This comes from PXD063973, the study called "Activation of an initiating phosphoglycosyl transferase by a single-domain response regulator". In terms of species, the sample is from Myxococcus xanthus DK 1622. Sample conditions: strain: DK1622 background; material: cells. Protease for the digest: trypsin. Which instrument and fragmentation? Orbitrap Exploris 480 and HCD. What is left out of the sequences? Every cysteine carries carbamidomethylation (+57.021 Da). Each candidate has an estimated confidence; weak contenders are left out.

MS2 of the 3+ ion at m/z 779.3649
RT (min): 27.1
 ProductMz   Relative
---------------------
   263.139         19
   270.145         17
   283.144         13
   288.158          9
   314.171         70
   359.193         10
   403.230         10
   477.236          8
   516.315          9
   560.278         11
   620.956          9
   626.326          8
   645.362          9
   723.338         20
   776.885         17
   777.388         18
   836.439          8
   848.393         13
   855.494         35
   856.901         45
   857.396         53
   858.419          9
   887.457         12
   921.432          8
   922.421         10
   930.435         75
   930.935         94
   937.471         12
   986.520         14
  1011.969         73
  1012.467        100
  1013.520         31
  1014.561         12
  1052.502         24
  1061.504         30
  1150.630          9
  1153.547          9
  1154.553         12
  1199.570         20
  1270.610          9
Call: DVVYFCADDTHGTPIELNAAK (99%)
Precursor error: -2.6 ppm; Protein match: Methionine--tRNA ligase (metG, Q1D8K2); Protein positions: 42-62; Taxon: Myxococcus xanthus; Precursor neutral mass: 2335.073 Da; Residues whose order the peaks leave open: D1-V2, A7-T10, H11-T13, P14-I15, N18-K21
Interpreted peaks: y4 (403.230), y5 +L (516.315), y6 +E (645.362), y8 +PI (855.494), y11 +HGT (1150.630), y15++ (776.885), y16++ +C (856.901), y17++ +F (930.435), y18++ +Y (1011.969), y19++ +V (1061.504), b3 +DVV (314.171), b4 +Y (477.236), y16-NH3++ (848.393), y17-H2O++ (921.432), y19-H2O++ (1052.502), int(VY) (263.139), y15++ isotope (777.388), y16++ isotope (857.396), y17++ isotope (930.935), y18++ isotope (1012.467)